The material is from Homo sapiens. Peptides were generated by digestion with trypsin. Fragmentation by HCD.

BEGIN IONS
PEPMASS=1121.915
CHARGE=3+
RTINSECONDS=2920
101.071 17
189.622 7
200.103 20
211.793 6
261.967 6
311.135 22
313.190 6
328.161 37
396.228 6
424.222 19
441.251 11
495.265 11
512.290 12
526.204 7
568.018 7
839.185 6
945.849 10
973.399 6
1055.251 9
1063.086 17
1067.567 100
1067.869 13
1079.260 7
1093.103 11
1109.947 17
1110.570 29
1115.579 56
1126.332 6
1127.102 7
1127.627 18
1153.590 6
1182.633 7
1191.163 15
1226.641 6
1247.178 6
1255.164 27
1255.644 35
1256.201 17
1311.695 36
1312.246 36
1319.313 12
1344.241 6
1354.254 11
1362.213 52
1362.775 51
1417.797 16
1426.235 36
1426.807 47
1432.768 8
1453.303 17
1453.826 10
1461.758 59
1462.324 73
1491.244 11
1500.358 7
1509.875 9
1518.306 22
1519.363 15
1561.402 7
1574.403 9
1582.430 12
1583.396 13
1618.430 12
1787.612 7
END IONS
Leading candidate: QAQLAQTLQQQEQASQGLRHQVEQLSSSLK via the M+1 peak
Probability correct: 0.90
Could also be: none
Calculated mass: 3361.7338 Da
Intensity explained: 42%
Bonds covered: 9 of 29
From protein: Nuclear mitotic apparatus protein 1 (NUMA1, Q14980)
Position in protein: 532-561
Organism: Homo sapiens
Observed mass: 3362.723 Da (M+1 peak)
Annotated peaks:
101.071	a1
200.103	b2
311.135	b3-NH3
313.190	internal AQL
328.161	b3
424.222	b4-NH3
441.251	b4
495.265	b5-NH3
512.290	b5
1110.570	b10
1115.579	precursor-H2O+++
1127.102	y20++
1255.164	y22++
1255.644	y11
1311.695	y23++
1362.213	y24++
1426.235	y25++
1461.758	y26++
1518.306	y27++